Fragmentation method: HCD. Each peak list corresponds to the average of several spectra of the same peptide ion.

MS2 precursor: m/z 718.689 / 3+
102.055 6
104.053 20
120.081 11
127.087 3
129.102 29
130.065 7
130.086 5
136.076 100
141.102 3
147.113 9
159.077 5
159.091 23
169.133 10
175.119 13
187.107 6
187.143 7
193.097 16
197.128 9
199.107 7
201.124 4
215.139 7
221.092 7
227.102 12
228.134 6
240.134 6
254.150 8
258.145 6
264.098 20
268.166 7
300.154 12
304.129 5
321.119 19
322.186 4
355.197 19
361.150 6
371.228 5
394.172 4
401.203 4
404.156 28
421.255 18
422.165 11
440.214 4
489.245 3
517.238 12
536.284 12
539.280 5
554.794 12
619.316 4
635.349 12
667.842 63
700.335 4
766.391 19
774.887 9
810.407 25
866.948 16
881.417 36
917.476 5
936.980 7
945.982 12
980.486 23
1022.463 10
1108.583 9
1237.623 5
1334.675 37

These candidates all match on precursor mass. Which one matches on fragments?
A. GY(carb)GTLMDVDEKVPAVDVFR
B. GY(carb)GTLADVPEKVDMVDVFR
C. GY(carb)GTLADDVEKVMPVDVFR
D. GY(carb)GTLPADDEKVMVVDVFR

B (GY(carb)GTLADVPEKVDMVDVFR).

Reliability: 0.99
Peak assignments:
102.06 → imm E
104.05 → imm M
120.08 → imm F
136.08 → imm Y
159.08 → int GT
169.13 → int VP-CO
175.12 → y1
187.14 → int TL-CO
197.13 → int VP
199.11 → int PE-CO
215.14 → int TL
227.10 → int PE
240.13 → int EK-H2O
258.15 → int EK
264.10 → b2
300.15 → int LAD
321.12 → b3
322.19 → y2
355.20 → int PEK
394.17 → a4
401.20 → int TLAD
404.16 → b4-H2O
421.26 → y3
422.17 → b4
517.24 → b5-H2O
536.28 → y4
554.79 → y9²⁺
619.32 → y10²⁺
635.35 → y5
667.84 → y11²⁺
700.34 → int PEKVDM
766.39 → y6
774.89 → y13²⁺
810.41 → y14²⁺
866.95 → y15²⁺
881.42 → y7
917.48 → y16²⁺
936.98 → y17-H2O²⁺
945.98 → y17²⁺
980.49 → y8
1108.58 → y9
1237.62 → y10
1334.68 → y11